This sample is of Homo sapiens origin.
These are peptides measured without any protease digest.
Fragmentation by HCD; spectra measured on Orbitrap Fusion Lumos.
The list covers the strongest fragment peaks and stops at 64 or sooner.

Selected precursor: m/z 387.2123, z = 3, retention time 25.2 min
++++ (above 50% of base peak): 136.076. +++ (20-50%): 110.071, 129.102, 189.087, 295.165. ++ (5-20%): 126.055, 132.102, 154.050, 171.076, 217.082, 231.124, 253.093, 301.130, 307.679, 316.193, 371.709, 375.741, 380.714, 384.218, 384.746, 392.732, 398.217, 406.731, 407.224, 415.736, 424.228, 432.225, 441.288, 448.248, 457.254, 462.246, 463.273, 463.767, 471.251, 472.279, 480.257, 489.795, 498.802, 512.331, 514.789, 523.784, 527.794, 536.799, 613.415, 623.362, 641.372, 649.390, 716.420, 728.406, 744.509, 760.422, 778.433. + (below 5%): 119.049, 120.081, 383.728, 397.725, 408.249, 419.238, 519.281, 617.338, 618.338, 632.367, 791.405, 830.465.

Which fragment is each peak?
132.102	y1+
295.165	y2+
432.225	y3+
716.420	y5+
408.249	y6++
472.279	y7++
536.799	y8++
217.082	b2+
728.406	b6+
463.767	y7-NH3++
527.794	y8-H2O++
424.228	b7-H2O++
189.087	a2+
512.331	internal QVRK
110.071	Imm-H
136.076	Imm-Y

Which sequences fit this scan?
SEQVRKHYL (0.99)